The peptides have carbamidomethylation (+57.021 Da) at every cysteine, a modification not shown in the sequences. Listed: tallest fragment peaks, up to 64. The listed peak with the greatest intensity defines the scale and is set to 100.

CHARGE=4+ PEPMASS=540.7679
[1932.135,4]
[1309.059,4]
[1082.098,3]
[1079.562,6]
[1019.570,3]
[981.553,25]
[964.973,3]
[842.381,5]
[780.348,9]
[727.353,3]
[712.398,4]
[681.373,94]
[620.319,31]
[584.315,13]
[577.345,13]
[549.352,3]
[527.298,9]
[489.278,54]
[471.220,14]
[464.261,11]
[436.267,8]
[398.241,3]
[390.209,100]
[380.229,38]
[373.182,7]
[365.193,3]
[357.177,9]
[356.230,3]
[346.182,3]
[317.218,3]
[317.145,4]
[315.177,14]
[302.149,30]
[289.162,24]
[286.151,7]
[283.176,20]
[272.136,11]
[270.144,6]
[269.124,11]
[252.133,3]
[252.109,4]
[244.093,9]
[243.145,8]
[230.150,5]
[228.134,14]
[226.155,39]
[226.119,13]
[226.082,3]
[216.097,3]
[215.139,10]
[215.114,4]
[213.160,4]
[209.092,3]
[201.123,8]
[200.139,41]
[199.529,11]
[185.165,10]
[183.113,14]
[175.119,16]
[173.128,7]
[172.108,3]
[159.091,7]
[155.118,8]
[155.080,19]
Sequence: VLNHIKFEPGNMCMVTGGR
Estimated confidence: 99%
Chemical formula: C92H150N28O26S3
Precursor error: -0.6 ppm
Explained intensity: 43%
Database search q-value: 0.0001
Order not fixed by the main ion series: V1-L2, N3-H4, K6-E8, P9-M12
Ions assigned: y4 390.209, y5 489.278, y6 620.319, y6-NH3^2 302.149, b8 981.553, y3 289.162, y1 175.119, b5 577.345, y3-NH3 272.136, b4 464.261, internal PGN 269.124, a2 185.165, y7 780.348, a4 436.267, y4-NH3 373.182, b2 213.160, y2-NH3 215.114, internal LNH 365.193, internal TGG 216.097, a5 549.352

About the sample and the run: In terms of species, the sample is from Schistosoma mansoni. Sample conditions: material: esophageal fragment; time: adult, 45 days after mouse infection. The enzyme used for digestion was trypsin.